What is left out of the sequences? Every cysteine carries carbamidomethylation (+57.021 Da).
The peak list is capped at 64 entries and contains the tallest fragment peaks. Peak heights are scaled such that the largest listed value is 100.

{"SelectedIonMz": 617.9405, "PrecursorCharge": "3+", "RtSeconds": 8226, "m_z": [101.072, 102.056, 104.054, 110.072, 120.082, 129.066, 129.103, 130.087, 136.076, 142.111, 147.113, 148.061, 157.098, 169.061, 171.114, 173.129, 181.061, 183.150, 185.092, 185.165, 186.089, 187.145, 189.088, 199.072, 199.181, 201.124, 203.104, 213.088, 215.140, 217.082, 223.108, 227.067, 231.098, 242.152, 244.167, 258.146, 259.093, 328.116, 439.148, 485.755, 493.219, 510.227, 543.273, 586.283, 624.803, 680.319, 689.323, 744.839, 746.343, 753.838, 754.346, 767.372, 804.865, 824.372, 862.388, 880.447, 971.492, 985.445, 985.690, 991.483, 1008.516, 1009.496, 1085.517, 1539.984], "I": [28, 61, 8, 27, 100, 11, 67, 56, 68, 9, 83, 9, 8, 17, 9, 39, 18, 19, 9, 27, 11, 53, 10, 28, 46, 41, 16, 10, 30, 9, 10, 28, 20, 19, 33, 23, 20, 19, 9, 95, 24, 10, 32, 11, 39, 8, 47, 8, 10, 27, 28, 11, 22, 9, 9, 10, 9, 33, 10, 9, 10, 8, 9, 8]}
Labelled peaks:
147.113	y1
586.283	y4
485.755	y7++
1085.517	y8
543.273	y8++
624.803	y9++
689.323	y10++
753.838	y11++
129.103	y1-H2O
130.087	y1-NH3
258.146	y2-H2O
680.319	y10-H2O++
744.839	y11-H2O++
227.067	b2-H2O
328.116	b3-H2O
102.056	a1
217.082	a2
203.104	int TE-CO
213.088	int TE-H2O
231.098	int TE
259.093	int EE
120.082	imm. F
136.076	imm. Y
754.346	y11++ isotope
Peptide call: EDTEEYN(+0.98)LRDYFEK - 99%
Modifications: deamidation on N7; Mass error: +8.1 ppm; Intensity explained: 55%; Cleavages seen: 7 of 13; Measured neutral mass: 1850.800 Da

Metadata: The sample under study is from Homo sapiens. The sample: method: Q Exactive, LC-MS/MS. Protease: trypsin. The fragmentation method was HCD.